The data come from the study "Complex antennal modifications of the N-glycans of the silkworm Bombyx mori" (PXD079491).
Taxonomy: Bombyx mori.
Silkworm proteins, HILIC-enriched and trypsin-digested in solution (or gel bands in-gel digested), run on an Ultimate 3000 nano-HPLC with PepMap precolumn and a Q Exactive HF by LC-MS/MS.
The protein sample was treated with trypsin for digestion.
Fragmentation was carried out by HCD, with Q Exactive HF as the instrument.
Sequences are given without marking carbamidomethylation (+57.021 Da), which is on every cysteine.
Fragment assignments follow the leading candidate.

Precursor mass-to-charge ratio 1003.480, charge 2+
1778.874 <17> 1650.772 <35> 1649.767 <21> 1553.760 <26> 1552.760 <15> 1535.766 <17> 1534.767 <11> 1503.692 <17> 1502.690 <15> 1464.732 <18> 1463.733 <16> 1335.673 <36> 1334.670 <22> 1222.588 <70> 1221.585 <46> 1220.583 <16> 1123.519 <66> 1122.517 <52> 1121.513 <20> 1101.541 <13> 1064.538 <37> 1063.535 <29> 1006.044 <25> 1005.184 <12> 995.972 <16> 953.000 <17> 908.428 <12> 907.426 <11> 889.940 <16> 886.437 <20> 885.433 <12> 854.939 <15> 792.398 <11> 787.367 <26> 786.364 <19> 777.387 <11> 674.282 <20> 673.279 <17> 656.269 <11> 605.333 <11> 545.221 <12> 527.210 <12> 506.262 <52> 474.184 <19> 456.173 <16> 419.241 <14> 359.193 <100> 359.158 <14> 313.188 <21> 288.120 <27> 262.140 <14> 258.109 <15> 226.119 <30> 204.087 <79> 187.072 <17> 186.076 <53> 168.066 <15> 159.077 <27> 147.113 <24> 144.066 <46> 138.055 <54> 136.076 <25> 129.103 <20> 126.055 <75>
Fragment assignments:
147.11 → y1 +K
262.14 → y2 +D
359.19 → y3 +P
506.26 → y4 +F
605.33 → y5 +V
1121.51 → y10
1220.58 → y11 +V
159.08 → b2 +TG
288.12 → b3 +E
359.16 → b4 +A
474.18 → b5 +D
545.22 → b6 +A
673.28 → b7 +Q
786.36 → b8 +I
885.43 → b9 +V
129.10 → y1-H2O
456.17 → b5-H2O
527.21 → b6-H2O
258.11 → internal GEA
313.19 → internal AQI
Match: TGEADAQIVSQDADVFPDK
Certainty: secure
Molecular formula: C85H132N22O34 | Monoisotopic mass: 2004.9276 Da | Share of listed intensity explained: 28% | Backbone bonds with an ion: 13 of 18 | Protein match: Putative cuticle protein (BmorCPR3, C0H6J4) | Protein positions: 23-41 | Protein's organism: Bombyx mori